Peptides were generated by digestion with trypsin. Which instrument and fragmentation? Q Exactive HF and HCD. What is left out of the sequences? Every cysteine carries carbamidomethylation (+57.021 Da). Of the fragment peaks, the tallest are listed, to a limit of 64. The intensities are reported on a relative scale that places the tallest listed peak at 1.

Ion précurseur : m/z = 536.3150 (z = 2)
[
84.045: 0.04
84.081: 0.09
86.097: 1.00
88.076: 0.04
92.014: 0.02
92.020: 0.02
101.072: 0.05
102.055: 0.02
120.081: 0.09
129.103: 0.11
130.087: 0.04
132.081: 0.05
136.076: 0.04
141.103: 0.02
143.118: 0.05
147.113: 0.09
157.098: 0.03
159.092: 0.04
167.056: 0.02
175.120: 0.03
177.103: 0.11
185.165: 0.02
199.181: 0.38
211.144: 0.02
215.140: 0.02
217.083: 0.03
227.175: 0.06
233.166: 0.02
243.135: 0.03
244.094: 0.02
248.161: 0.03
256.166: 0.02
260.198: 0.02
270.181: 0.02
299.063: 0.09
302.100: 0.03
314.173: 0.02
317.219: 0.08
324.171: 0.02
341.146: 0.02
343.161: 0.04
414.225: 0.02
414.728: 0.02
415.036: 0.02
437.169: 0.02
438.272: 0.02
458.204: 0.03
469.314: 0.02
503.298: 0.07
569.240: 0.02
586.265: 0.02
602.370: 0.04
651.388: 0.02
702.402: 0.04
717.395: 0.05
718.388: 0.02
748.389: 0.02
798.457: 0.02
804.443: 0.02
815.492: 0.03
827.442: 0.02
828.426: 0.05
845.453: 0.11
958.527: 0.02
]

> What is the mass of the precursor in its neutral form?
M = (m/z − 1.00728) × 2 = 1070.615 Da.

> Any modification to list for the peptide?
Nope.

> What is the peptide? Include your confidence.
1. LIQDVWGIK	almost certain, 99%

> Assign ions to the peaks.
immonium L/I at 86.097, a2 at 199.181, y7 at 845.453, y1-H2O at 129.103, immonium K-NH3 at 84.081, y1 at 147.113, y3 at 317.219, y4 at 503.298, b2 at 227.175, y7-NH3 at 828.426, immonium Q at 101.072, y6 at 717.395, immonium W at 159.092, y1-NH3 at 130.087, y5 at 602.370, immonium Q-NH3 at 84.045, QDV internal at 343.161, DVWG internal at 458.204, y7-H2O at 827.442, y7-H2O++ at 414.225, QD internal at 244.094, y2 at 260.198

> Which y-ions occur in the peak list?
y1, y2, y3, y4, y5, y6 and y7.